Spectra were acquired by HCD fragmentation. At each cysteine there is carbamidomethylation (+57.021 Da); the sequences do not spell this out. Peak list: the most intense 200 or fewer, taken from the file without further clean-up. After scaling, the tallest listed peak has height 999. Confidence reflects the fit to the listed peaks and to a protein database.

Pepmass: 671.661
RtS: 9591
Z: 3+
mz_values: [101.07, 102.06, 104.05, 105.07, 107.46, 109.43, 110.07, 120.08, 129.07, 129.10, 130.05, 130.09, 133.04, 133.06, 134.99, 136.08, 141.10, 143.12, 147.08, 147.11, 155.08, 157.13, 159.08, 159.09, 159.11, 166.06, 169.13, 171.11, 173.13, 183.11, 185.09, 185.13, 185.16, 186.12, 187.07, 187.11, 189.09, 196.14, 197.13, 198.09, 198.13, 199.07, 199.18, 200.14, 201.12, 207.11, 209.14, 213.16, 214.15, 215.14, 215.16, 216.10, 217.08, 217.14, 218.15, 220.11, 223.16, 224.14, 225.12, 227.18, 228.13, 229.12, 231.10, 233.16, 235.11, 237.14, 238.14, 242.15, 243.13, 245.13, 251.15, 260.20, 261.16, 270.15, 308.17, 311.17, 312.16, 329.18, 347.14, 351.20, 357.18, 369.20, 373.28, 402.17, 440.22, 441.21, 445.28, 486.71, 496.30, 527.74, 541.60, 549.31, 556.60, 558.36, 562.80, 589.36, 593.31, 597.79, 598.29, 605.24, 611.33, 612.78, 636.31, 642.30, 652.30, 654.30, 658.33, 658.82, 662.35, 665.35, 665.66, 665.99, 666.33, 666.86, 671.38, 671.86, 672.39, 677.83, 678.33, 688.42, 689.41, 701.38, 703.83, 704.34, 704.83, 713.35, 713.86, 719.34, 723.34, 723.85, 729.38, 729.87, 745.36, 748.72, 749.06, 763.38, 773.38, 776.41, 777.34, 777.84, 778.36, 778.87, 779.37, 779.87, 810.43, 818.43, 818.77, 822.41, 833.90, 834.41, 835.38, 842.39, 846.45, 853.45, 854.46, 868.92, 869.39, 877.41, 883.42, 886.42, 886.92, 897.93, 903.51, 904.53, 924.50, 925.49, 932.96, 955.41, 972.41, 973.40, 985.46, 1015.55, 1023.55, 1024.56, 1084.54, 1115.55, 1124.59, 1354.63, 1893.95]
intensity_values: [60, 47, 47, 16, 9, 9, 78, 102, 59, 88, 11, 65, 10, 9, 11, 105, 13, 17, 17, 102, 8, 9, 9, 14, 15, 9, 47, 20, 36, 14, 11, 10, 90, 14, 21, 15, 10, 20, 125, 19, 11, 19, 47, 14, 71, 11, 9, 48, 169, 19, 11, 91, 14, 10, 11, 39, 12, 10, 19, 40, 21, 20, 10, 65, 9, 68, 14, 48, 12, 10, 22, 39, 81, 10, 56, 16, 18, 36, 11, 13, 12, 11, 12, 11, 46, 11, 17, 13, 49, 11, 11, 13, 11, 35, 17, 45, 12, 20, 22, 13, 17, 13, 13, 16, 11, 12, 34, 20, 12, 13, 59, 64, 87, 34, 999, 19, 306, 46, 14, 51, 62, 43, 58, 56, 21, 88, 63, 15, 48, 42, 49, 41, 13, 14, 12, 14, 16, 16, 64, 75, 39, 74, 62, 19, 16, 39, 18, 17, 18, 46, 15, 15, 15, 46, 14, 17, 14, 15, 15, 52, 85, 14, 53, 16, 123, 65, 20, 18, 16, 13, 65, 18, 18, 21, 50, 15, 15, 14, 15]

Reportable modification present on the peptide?
No reportable modification.

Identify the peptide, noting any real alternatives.
QISQMADDTVAELDRHLA
Confidence: very high
Close rivals: -

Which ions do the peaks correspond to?
mz,ion
496.30,y4
611.33,y5 +D
853.45,y7 +EL
924.50,y8 +A
1023.55,y9 +V
1124.59,y10 +T
562.80,y10 2+
1354.63,y12 +DD
677.83,y12 2+
713.35,y13 2+ +A
778.87,y14 2+ +M
886.42,y16 2+ +SQ
242.15,b2 +QI
329.18,b3 +S
185.13,y2-H2O
593.31,y5-H2O
833.90,y15-H2O 2+
877.41,y16-H2O 2+
224.14,b2-H2O
225.12,b2-NH3
311.17,b3-H2O
312.16,b3-NH3
440.22,b4-NH3
642.30,b6-NH3
972.41,b9-H2O
973.40,b9-NH3
101.07,a1
214.15,a2
665.66,precursor-H2O 3+
102.06,immonium E
104.05,immonium M
110.07,immonium H
215.16,a2 iso1
665.99,precursor-H2O 3+ iso1
666.33,precursor-H2O 3+ iso2
678.33,y12 2+ iso1
713.86,y13 2+ iso1
779.37,y14 2+ iso1
779.87,y14 2+ iso2
854.46,y7 iso1
886.92,y16 2+ iso1
1024.56,y9 iso1